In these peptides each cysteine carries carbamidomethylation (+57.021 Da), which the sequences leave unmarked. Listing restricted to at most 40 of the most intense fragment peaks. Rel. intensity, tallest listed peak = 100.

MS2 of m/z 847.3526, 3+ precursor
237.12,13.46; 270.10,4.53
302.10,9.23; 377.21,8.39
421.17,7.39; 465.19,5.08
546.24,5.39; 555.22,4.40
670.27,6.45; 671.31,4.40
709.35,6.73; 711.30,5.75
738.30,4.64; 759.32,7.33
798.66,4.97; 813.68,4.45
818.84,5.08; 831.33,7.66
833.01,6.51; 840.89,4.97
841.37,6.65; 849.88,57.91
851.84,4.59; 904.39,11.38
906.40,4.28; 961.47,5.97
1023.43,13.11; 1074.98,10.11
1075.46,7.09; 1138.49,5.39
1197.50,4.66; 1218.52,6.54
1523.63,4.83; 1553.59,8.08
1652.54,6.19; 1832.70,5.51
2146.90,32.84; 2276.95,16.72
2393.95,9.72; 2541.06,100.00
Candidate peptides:
* TYETTLEKCCAAADPHECYAK with a sodium ion in place of a proton (+21.982 Da) (unlocalised), 40%
* none of these, 60%
Measured neutral mass: 2539.036 Da
Peak identities:
  237.12 a2
  709.35 b6
  759.32 y19^3
  813.68 y20^3
  818.84 b14^2
  841.37 precursor-H2O^3
  851.84 y14^2
  904.39 y7
  1023.43 y17^2
  1138.49 y19^2
  1197.50 b20^2
  2146.90 y18
  2393.95 b20

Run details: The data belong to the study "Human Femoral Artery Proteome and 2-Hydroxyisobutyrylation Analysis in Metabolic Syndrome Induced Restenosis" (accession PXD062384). organism=Homo sapiens. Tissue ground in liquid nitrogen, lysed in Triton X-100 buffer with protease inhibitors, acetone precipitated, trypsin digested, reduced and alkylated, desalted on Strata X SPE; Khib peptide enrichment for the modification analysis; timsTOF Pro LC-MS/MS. Enzyme: trypsin. The spectra were recorded on timsTOF Pro. Note that fragments of known charge are reported as if singly charged.